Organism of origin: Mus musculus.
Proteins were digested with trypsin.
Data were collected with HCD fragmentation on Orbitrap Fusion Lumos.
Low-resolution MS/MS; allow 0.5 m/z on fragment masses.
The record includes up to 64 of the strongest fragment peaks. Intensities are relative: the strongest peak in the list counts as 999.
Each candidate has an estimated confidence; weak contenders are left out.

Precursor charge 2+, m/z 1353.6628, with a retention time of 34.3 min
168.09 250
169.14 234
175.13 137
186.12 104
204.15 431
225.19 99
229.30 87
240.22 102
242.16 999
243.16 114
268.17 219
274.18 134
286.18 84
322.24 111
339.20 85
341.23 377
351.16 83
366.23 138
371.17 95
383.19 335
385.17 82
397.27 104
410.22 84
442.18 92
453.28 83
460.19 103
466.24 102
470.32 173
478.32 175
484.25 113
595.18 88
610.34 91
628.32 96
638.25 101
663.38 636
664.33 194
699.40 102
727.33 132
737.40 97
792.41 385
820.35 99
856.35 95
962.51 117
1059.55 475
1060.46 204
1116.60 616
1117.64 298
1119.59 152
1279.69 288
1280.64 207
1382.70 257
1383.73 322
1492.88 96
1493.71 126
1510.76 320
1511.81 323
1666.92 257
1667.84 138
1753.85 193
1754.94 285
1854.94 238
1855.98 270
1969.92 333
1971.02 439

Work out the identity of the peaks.
- y1, 175.13
- y2, 322.24
- y4, 478.32
- y6, 663.38
- y7, 792.41
- y9, 962.51
- y10, 1059.55
- y11, 1116.60
- y12, 1279.69
- y13, 1382.70
- y14, 1510.76
- y16, 1666.92
- y17, 1753.85
- y18, 1854.94
- y19, 1969.92
- b2, 242.16
- b3, 341.23
- b4, 470.32
- b6, 638.25
- b7, 737.40
- y4-H2O, 460.19
- y14-NH3, 1493.71
- b2-NH3, 225.19
- b4-NH3, 453.28
- a6, 610.34
- y6+i, 664.33
- y10+i, 1060.46
- y11+i, 1117.64
- y12+i, 1280.64
- y14+i, 1511.81
- y16+i, 1667.84
- y18+i, 1855.98
- y19+i, 1971.02

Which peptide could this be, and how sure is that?
- LQVEPAVDTSGVQCYGPGIEGQGVFR - 0.99

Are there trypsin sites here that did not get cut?
There are none.

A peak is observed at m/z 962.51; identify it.
The signal at m/z 962.51 is annotated y9: the last 9 residues (GIEGQGVFR), charge 1+.